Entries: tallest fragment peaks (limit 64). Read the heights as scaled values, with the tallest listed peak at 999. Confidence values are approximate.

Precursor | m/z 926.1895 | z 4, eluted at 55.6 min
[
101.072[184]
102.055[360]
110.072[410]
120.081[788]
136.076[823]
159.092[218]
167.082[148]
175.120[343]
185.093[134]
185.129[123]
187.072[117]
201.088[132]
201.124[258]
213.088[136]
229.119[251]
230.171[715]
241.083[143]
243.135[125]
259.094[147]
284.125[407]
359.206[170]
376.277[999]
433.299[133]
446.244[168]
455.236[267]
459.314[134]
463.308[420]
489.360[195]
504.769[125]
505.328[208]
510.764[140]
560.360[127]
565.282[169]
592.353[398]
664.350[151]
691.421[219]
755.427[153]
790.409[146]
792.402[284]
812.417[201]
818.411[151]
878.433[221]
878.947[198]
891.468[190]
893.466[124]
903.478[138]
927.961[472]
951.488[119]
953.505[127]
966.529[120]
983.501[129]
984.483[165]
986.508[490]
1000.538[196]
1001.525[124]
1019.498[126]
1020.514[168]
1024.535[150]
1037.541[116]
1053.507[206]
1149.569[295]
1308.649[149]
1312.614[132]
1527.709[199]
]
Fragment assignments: {"175.120": "y1 +R", "818.411": "y6", "986.508": "y8 +PA", "1527.709": "y13", "565.282": "b3 +[+229.1629]-DGY", "664.350": "b4 +V", "792.402": "b5 +Q", "891.468": "b6 +V", "1020.514": "b7 +E", "1149.569": "b8 +E", "1312.614": "b9 +Y", "284.125": "EPG internal", "101.072": "Q immonium", "102.055": "E immonium", "136.076": "Y immonium", "159.092": "W immonium", "230.171": "whole tag"}
Sequences that fit:
- [+229.1629]-DGYVQVEEYIADLYSAEPGEEEPAWVQTER, 90%
PTMs: a TMT 6/10/11-plex tag on the N-terminus
Chemical formula: C162[13C]4H242N37[15N]O58
Calculated monoisotopic mass: 3700.7260 Da
Explained intensity: 35%
Cleavages seen: 11 of 29
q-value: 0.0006
Precursor neutral mass: 3700.729 Da
Order not fixed by the main ion series: D1-Y3, I10-E17, P18-E22, P23-A24, W25-E29

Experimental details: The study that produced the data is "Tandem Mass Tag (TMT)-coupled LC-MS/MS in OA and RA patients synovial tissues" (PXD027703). Organism: Homo sapiens. Synovial tissue lysed in SDT buffer (SDS, Tris, DTT), trypsin digestion, TMT labelling, high pH reversed-phase fractionation into fractions, LC-MS/MS on Q Exactive. Experimental condition: run type: fraction series; material: synovial tissue; mixed groups: rheumatoid arthritis pools and osteoarthritis pools; extract: high pH reversed-phase peptide fraction. The enzyme used for digestion was trypsin. Instrument used: Q Exactive. Fragmentation used: HCD.